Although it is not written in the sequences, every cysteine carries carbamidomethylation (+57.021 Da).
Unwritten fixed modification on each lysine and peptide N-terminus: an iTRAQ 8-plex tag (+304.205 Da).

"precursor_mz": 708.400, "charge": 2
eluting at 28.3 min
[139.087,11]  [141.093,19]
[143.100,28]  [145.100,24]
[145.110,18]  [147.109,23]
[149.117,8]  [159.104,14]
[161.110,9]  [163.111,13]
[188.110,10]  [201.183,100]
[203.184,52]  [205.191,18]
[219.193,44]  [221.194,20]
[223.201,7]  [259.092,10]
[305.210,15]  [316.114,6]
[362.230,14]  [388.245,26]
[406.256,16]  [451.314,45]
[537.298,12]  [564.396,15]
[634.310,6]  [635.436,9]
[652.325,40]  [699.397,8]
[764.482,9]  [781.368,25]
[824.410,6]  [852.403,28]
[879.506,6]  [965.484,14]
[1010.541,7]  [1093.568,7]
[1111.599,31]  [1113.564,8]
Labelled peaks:
y1 +K: 451.31
y2 +L: 564.40
y3 +A: 635.44
y4 +Q(+0.98): 764.48
y5 +D: 879.51
y6 +M: 1010.54
b1 +T: 406.26
b2 +M: 537.30
b3 +D: 652.33
b4 +Q(+0.98): 781.37
b5 +A: 852.40
b6 +L: 965.48
b3-18: 634.31
a5: 824.41
precursor-18^2: 699.40
int. DQ(+0.98)A: 316.11
tag ion: 305.21
Top hit: TMDQ(+0.98)ALK [99%]
Modifications: deamidation on Q4; Formula: C47[13C]14H106N14[15N]2O19S; Calculated monoisotopic mass: 1414.7951 Da; Share of listed intensity explained: 34%; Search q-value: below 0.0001; Order not shown by the fragments: none

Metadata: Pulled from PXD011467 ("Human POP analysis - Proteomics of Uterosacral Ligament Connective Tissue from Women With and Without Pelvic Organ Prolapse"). The biological source of the sample is Homo sapiens. Sample details: material: uterosacral ligament connective tissue. Digestion protease: trypsin. The mass spectrometer was Q Exactive.